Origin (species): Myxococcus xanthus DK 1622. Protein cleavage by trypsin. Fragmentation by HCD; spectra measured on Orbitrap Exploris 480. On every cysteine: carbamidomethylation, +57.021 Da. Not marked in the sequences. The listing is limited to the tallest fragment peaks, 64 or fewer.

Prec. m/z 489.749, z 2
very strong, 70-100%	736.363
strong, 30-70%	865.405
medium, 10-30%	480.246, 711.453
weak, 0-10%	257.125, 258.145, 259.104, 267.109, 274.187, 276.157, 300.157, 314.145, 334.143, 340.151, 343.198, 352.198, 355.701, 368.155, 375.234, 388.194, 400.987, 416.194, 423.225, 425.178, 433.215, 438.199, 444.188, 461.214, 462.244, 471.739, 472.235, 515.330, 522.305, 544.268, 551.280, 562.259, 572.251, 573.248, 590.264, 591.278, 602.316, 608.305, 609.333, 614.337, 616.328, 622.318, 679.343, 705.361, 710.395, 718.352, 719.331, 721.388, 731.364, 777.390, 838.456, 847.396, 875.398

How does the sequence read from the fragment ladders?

For precursor m/z 489.749 and charge 2+: neutral mass 977.483 Da.

The y-ion series, read from the C-terminus, with a start of 19.018 (water plus a proton):
y2 276.157: +257.139 = a gap that fits E + K, or R + T (order open)
y3 423.225: +147.068 = F
y4 480.246: +57.021 = G
y5 608.305: +128.059 = Q
y6 679.343: +71.038 = A
y7 736.363: +57.020 = G
y8 865.405: +129.042 = E
What is left from the last y ion to MH+: 113.09 = L/I

Sequence with mass gaps: LEGAQGF[257.139]. Mass does not tell L from I, so L stands for either.

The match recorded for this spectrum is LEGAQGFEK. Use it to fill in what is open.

EK weighs 257.138, for the gap of 257.139.
Whole peptide: calculated 977.482 Da, measured 977.483.

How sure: confident
Marked peaks: 276.157: y2; 423.225: y3; 480.246: y4; 608.305: y5; 679.343: y6; 736.363: y7; 865.405: y8; 300.157: b3; 258.145: y2-H2O; 591.278: y5-NH3; 718.352: y7-H2O; 719.331: y7-NH3; 847.396: y8-H2O; 257.125: int(GAQ); 314.145: int(GAQG); 334.143: int(GFE)